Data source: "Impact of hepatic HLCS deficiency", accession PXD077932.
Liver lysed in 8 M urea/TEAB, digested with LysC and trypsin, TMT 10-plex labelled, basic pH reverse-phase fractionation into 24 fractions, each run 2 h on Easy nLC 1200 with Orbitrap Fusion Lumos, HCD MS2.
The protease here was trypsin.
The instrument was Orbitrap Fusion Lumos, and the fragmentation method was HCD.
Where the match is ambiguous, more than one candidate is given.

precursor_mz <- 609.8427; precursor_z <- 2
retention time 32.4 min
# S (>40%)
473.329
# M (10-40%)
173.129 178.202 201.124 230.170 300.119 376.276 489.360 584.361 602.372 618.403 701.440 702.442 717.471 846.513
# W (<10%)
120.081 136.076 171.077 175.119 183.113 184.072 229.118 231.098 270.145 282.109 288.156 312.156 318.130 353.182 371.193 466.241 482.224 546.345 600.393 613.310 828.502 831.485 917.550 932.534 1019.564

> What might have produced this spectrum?
SLSTEVEPK[TMT6plex] [secure]

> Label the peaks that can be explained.
m/z 173.129: a2
m/z 183.113: b2-H2O
m/z 201.124: b2
m/z 229.118: internal EV
m/z 230.170: cleaved tag
m/z 231.098: internal TE
m/z 270.145: b3-H2O
m/z 288.156: b3
m/z 300.119: internal STE-H2O
m/z 318.130: internal STE
m/z 371.193: b4-H2O
m/z 376.276: y1
m/z 473.329: y2
m/z 584.361: y3-H2O
m/z 602.372: y3
m/z 701.440: y4

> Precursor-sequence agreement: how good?
Calculated m/z: 609.8426; error: +0.2 ppm.

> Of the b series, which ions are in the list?
b2 and b3.

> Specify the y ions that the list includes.
y1, y2, y3 and y4.